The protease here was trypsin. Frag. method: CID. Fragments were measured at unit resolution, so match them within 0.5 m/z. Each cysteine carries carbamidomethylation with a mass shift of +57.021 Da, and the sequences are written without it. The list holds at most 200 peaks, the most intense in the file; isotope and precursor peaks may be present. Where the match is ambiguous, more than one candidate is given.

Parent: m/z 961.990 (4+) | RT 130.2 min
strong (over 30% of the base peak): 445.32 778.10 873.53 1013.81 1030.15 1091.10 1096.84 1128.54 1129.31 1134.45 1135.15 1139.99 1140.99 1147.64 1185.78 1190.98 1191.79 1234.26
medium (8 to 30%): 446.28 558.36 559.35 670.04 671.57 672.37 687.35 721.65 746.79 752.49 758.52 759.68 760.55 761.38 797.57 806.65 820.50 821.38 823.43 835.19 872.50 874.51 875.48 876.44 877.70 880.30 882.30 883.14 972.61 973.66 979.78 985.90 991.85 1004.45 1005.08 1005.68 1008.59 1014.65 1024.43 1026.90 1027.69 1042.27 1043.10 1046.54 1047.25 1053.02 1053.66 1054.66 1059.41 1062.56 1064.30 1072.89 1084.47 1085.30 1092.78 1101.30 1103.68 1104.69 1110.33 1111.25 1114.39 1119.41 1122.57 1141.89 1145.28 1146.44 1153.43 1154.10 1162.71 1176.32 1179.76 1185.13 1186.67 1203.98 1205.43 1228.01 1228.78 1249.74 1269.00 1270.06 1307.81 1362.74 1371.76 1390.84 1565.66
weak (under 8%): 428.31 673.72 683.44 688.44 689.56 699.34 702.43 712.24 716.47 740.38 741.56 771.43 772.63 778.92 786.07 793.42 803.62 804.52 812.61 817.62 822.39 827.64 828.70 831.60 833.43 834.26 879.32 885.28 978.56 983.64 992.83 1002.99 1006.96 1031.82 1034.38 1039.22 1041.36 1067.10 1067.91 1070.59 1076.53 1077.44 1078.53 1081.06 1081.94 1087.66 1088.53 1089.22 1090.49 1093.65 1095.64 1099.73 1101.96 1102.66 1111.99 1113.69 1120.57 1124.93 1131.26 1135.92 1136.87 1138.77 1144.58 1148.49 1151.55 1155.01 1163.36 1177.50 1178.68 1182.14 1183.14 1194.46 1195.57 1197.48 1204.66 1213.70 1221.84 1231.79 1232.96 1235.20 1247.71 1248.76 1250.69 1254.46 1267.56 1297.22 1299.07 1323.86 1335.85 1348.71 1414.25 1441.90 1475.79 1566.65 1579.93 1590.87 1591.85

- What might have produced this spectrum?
  AHGSGLFTRGETQVLGTVTLGTADDEQMVDSLLGLQK
How sure: high

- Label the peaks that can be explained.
  445.32 y4, 558.36 y5, 671.57 y6, 758.52 y7, 873.53 y8, 972.61 y9, 1103.68 y10, 1231.79 y11, 1475.79 y13, 1590.87 y14, 771.43 b8, 1113.69 b11, 721.65 b14 2+, 778.10 b15 2+, 806.65 b16 2+, 1013.81 b20 2+, 1042.27 b21 2+, 1092.78 b22 2+, 1128.54 b23 2+, 1185.78 b24 2+, 1371.76 b27 2+, 1030.15 b30 3+, 1096.84 b32 3+, 1134.45 b33 3+, 1190.98 b35 3+, 446.28 y4 iso1, 759.68 y7 iso1, 874.51 y8 iso1, 1104.69 y10 iso1, 1232.96 y11 iso1, 1591.85 y14 iso1

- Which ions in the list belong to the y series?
  y4, y5, y6, y7, y8, y9, y10, y11, y13 and y14.